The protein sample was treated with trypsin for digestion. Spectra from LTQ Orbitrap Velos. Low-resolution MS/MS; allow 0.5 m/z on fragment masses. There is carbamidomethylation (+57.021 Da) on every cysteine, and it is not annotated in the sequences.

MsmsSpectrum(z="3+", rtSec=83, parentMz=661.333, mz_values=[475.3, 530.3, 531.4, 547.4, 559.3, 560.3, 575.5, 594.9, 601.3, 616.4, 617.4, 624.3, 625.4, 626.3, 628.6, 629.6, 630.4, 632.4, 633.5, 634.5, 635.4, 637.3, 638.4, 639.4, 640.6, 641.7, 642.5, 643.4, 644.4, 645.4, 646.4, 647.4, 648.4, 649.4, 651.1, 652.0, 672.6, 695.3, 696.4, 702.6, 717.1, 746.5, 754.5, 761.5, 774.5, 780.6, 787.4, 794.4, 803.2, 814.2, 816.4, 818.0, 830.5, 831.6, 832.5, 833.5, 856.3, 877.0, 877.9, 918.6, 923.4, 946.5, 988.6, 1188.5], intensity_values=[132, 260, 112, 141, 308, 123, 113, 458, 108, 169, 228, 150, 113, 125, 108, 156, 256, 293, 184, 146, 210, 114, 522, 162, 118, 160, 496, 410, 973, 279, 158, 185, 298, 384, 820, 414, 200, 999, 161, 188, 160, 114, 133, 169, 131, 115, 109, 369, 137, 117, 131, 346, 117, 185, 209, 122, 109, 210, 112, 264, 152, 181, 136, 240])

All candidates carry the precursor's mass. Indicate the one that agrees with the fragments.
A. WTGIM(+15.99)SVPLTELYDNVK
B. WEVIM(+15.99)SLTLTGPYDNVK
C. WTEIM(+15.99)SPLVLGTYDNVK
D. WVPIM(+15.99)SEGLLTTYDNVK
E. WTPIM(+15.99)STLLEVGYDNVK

The answer is E, WTPIM(+15.99)STLLEVGYDNVK.

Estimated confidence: very high, 99%
Peak annotations:
695.3,y6
644.4,b11(2+)
638.4,y5
594.9,b10(2+)
794.4,y7
918.6,b16(2+)
530.3,b9(2+)
1188.5,b10
946.5,b8
639.4,y5 isotope
696.4,y6 isotope
923.4,y8
754.5,b13(2+)
475.3,y4
575.5,y10(2+)